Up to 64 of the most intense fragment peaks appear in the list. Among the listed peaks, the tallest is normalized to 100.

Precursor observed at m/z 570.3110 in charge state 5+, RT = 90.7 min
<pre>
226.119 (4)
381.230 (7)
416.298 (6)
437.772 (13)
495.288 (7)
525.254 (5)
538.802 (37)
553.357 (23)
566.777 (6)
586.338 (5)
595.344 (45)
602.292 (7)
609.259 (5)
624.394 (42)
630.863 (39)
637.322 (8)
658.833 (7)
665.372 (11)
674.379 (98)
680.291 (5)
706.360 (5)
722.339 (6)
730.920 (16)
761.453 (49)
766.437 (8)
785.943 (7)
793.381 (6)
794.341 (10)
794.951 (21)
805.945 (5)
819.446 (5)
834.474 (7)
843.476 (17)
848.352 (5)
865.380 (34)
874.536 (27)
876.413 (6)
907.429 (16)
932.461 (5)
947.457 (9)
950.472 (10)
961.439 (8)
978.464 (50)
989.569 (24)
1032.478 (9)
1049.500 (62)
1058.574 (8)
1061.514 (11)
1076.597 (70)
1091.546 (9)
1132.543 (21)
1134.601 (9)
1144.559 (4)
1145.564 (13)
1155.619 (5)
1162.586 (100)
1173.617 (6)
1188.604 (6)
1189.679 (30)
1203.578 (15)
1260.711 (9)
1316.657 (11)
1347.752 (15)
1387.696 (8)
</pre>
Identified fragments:
m/z 1162.586: b12
m/z 674.379: y12++
m/z 1076.597: y9
m/z 1049.500: b11
m/z 761.453: y6
m/z 595.344: y10++
m/z 624.394: y5
m/z 630.863: y11++
m/z 538.802: y9++
m/z 1189.679: y10
m/z 874.536: y7
m/z 989.569: y8
m/z 553.357: y4
m/z 794.951: y15++
m/z 843.476: y16++
m/z 730.920: y13++
m/z 1347.752: y12
m/z 437.772: y7++
m/z 1145.564: b12-NH3
m/z 665.372: y12-H2O++
m/z 1316.657: b14
m/z 1260.711: y11
m/z 1032.478: b11-NH3
m/z 766.437: y14++
m/z 1387.696: b15
m/z 381.230: y6++
m/z 785.943: y15-H2O++
m/z 495.288: y8++
m/z 834.474: y16-H2O++
m/z 658.833: b14++
m/z 416.298: y3
m/z 525.254: b11++
m/z 819.446: b9
m/z 586.338: y10-H2O++
m/z 706.360: b8
m/z 226.119: int PGA
Best candidate: ALANAAGHLDDLPGALSALSDLHAHKLR [99%]
Modifications: none | Elemental formula: C124H203N39O38 | Mass error: +1.2 ppm | Backbone bonds with an ion: 17 of 27 | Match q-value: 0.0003 | Termini: one end was not made by the enzyme | Residues the ladder does not order: A1-H8, K26-R28

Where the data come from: The sample was prepared from Mus musculus. The sample: strain: CBB6F1; material: mandible (dentary); genotype: wild type; treatment: post-mortem at 21 °C; time: 24 h post-mortem. Proteins were cut into peptides with trypsin. Spectra from Q Exactive.